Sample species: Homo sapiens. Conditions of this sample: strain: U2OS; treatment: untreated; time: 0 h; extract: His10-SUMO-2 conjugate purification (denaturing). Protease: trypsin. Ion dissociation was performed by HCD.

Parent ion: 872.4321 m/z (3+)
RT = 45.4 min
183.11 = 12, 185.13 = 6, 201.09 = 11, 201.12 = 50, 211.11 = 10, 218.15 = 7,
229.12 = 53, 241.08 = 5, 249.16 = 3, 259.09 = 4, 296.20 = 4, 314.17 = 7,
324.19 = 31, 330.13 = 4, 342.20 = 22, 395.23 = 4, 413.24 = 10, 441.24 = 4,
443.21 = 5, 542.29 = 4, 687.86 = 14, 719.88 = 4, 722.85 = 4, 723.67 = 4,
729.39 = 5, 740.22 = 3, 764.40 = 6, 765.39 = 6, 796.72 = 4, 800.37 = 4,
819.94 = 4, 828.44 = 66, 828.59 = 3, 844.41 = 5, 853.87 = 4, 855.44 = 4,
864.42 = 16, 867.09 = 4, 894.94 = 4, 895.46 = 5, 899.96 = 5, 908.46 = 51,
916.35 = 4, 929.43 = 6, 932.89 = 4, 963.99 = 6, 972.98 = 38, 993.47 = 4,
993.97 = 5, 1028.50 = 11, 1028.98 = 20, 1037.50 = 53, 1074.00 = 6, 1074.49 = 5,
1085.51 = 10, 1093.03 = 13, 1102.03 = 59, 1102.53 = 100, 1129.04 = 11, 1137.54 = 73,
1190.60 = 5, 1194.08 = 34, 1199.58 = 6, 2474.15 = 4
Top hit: EVLAEEEC(cam)PALGTQERLSRGGDAK (0.90)
Modifications: carbamidomethylation on C8; Matched intensity: 81%; Bonds covered: 9 of 23; Protein match: Zinc finger protein 316 (ZNF316, A6NFI3); Protein positions: 88-111; Organism: Homo sapiens; Observed mass: 2614.274 Da
Fragment ions: y2 +AK = 218.15 | y13 2+ = 687.86 | y16 2+ +PAL = 828.44 | y17 2+ +C(cam) = 908.46 | y18 2+ +E = 972.98 | y19 2+ +E = 1037.50 | y20 2+ +E = 1102.03 | y21 2+ +A = 1137.54 | y22 2+ +L = 1194.08 | b2 +EV = 229.12 | b3 +L = 342.20 | b4 +A = 413.24 | b5 +E = 542.29 | b7 +EE = 800.37 | b22 2+ = 1199.58 | y18-H2O 2+ = 963.99 | y19-H2O 2+ = 1028.50 | y19-NH3 2+ = 1028.98 | y21-NH3 2+ = 1129.04 | b2-H2O = 211.11 | b3-H2O = 324.19 | b4-H2O = 395.23 | a2 = 201.12 | internal-LA = 185.13 | internal-AE = 201.09 | internal-EE-H2O = 241.08 | internal-EE = 259.09 | internal-LAE = 314.17 | internal-AEE = 330.13 | internal-LAEE = 443.21 | y20 2+ iso1 = 1102.53